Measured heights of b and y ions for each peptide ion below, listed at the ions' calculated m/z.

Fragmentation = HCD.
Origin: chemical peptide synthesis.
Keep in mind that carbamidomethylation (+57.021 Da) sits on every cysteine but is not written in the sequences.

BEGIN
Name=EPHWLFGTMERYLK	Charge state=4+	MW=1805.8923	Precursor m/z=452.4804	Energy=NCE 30
MZ | INTENSITY | Annotation
147.113 | 0.220 | y1
260.197 | 0.050 | y2
354.706 | 0.010 | y5++
364.162 | 0.010 | b3
382.199 | 0.030 | y9+++
470.750 | 0.200 | y7++
499.260 | 1.000 | y8++
527.606 | 0.010 | y12+++
550.255 | 0.060 | b9++
572.795 | 0.320 | y9++
579.361 | 0.070 | y4
708.404 | 0.140 | y5
839.444 | 0.200 | y6
940.492 | 0.040 | y7
997.514 | 0.060 | y8
END

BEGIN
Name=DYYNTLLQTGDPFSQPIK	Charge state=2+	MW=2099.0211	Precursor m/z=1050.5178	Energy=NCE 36
MZ | INTENSITY | Annotation
147.113 | 0.240 | y1
260.197 | 0.110 | y2
279.098 | 0.430 | b2
357.250 | 0.910 | y3
442.161 | 0.100 | b3
485.308 | 0.050 | y4
556.204 | 0.030 | b4
572.340 | 0.230 | y5
657.251 | 0.150 | b5
719.409 | 0.040 | y6
770.336 | 0.030 | b6
816.461 | 1.000 | y7
931.488 | 0.040 | y8
988.510 | 0.130 | y9
1089.557 | 0.170 | y10
1217.616 | 0.050 | y11
1330.700 | 0.110 | y12
END

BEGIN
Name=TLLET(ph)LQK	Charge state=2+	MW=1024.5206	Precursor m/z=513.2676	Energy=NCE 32
MZ | INTENSITY | Annotation
147.113 | 0.300 | y1
215.139 | 0.910 | b2
275.171 | 0.140 | y2
388.255 | 0.120 | y3
406.202 | 0.110 | y6++
698.312 | 0.110 | y5
811.396 | 1.000 | y6
924.480 | 0.070 | y7
END

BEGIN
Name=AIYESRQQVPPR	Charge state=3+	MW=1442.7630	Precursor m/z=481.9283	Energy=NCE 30
MZ | INTENSITY | Annotation
175.119 | 0.030 | y1
185.128 | 0.060 | b2
369.224 | 0.090 | y3
440.759 | 0.010 | y7++
484.275 | 0.220 | y8++
548.797 | 0.170 | y9++
630.328 | 1.000 | y10++
686.870 | 0.020 | y11++
724.410 | 0.010 | y6
END

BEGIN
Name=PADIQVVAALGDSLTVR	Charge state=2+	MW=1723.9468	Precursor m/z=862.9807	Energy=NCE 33
MZ | INTENSITY | Annotation
169.097 | 0.120 | b2
175.119 | 0.310 | y1
284.124 | 1.000 | b3
397.208 | 0.310 | b4
525.267 | 0.460 | b5
575.351 | 0.390 | y5
624.335 | 0.440 | b6
690.378 | 0.040 | y6
723.404 | 0.110 | b7
747.400 | 0.350 | y7
794.441 | 0.040 | b8
860.484 | 0.280 | y8
931.521 | 0.450 | y9
1002.558 | 0.820 | y10
1101.626 | 0.800 | y11
1150.610 | 0.050 | b12
1200.695 | 0.480 | y12
1328.753 | 0.340 | y13
1556.864 | 0.040 | y15
END

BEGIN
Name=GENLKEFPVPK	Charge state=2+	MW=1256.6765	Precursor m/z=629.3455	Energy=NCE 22
MZ | INTENSITY | Annotation
147.113 | 0.020 | y1
187.071 | 0.030 | b2
244.166 | 1.000 | y2
301.114 | 0.110 | b3
343.234 | 0.010 | y3
414.198 | 0.100 | b4
422.750 | 0.010 | y7++
440.287 | 0.070 | y4
458.232 | 0.050 | b8++
479.292 | 0.020 | y8++
536.313 | 0.210 | y9++
542.293 | 0.040 | b5
556.293 | 0.020 | b10++
587.355 | 0.110 | y5
671.336 | 0.100 | b6
716.398 | 0.140 | y6
818.404 | 0.110 | b7
844.493 | 0.120 | y7
915.457 | 0.010 | b8
957.577 | 0.030 | y8
1014.525 | 0.680 | b9
1071.620 | 0.020 | y9
END

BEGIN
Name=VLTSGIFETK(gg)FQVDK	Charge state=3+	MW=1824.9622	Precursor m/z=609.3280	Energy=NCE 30
MZ | INTENSITY | Annotation
147.113 | 0.330 | y1
213.160 | 0.890 | b2
262.140 | 0.590 | y2
314.207 | 0.070 | b3
361.208 | 0.360 | y3
439.740 | 0.070 | y6++
489.267 | 0.350 | y4
490.264 | 0.190 | y7++
554.785 | 0.090 | y8++
628.320 | 0.450 | y9++
636.335 | 0.710 | y5
684.862 | 0.110 | y10++
713.372 | 0.270 | y11++
756.888 | 0.320 | y12++
807.412 | 1.000 | y13++
863.954 | 0.180 | y14++
878.473 | 0.330 | y6
979.521 | 0.810 | y7
1108.563 | 0.610 | y8
1255.632 | 0.940 | y9
END

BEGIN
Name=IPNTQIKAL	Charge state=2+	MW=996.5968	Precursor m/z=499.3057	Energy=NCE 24
MZ | INTENSITY | Annotation
132.102 | 0.030 | y1
203.139 | 0.100 | y2
211.144 | 0.050 | b2
325.187 | 0.020 | b3
331.234 | 0.040 | y3
394.237 | 0.020 | y7++
398.240 | 0.020 | b7++
426.235 | 0.010 | b4
433.758 | 0.240 | b8++
442.764 | 1.000 | y8++
444.318 | 0.020 | y4
554.293 | 0.060 | b5
572.377 | 0.020 | y5
667.377 | 0.090 | b6
673.424 | 0.040 | y6
787.467 | 0.130 | y7
795.472 | 0.080 | b7
866.509 | 0.020 | b8
884.520 | 0.180 | y8
END

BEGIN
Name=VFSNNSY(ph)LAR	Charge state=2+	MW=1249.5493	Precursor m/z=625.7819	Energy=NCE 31
MZ | INTENSITY | Annotation
175.119 | 0.190 | y1
246.156 | 0.090 | y2
247.144 | 0.330 | b2
334.176 | 0.030 | b3
359.240 | 0.110 | y3
402.176 | 0.020 | y6++
502.714 | 0.030 | y8++
576.248 | 0.070 | y9++
602.270 | 0.160 | y4
689.302 | 0.390 | y5
803.345 | 0.330 | y6
917.388 | 0.200 | y7
1004.420 | 1.000 | y8
1005.408 | 0.620 | b8
1151.488 | 0.070 | y9
END

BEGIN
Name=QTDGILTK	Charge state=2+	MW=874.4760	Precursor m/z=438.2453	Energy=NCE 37
MZ | INTENSITY | Annotation
147.113 | 0.690 | y1
230.114 | 0.020 | b2
248.160 | 1.000 | y2
361.245 | 0.500 | y3
474.329 | 0.060 | y4
531.350 | 0.230 | y5
646.377 | 0.190 | y6
747.425 | 0.040 | y7
END

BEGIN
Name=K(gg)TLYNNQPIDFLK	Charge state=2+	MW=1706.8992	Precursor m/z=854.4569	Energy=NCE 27
MZ | INTENSITY | Annotation
147.113 | 0.160 | y1
260.197 | 0.190 | y2
344.193 | 0.280 | b2
407.265 | 0.290 | y3
457.277 | 0.400 | b3
522.292 | 0.300 | y4
620.340 | 0.260 | b4
635.376 | 0.040 | y5
651.328 | 0.090 | b10++
724.862 | 0.070 | b11++
732.429 | 1.000 | y6
734.383 | 0.110 | b5
781.404 | 0.030 | b12++
848.426 | 0.090 | b6
860.488 | 0.110 | y7
974.531 | 0.280 | y8
976.485 | 0.380 | b7
1088.573 | 0.600 | y9
1186.621 | 0.110 | b9
1251.637 | 0.700 | y10
1301.648 | 0.140 | b10
1364.721 | 0.640 | y11
1448.717 | 0.090 | b11
1465.769 | 0.200 | y12
1561.801 | 0.050 | b12
END

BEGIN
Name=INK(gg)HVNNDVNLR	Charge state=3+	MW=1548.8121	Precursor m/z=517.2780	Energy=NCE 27
MZ | INTENSITY | Annotation
175.119 | 0.060 | y1
228.134 | 0.090 | b2
288.203 | 0.040 | y2
304.169 | 0.020 | b4++
353.703 | 0.020 | b5++
365.696 | 0.020 | y6++
402.246 | 0.210 | y3
410.725 | 0.070 | b6++
422.717 | 0.030 | y7++
467.746 | 0.030 | b7++
470.272 | 0.020 | b3
472.251 | 0.010 | y8++
501.314 | 0.250 | y4
525.260 | 0.120 | b8++
540.781 | 0.140 | y9++
574.794 | 0.030 | b9++
607.331 | 0.080 | b4
616.341 | 0.170 | y5
661.850 | 0.470 | y10++
706.399 | 0.050 | b5
718.871 | 1.000 | y11++
730.384 | 0.180 | y6
820.442 | 0.020 | b6
844.427 | 0.200 | y7
943.496 | 0.080 | y8
1049.512 | 0.010 | b8
1080.554 | 0.070 | y9
END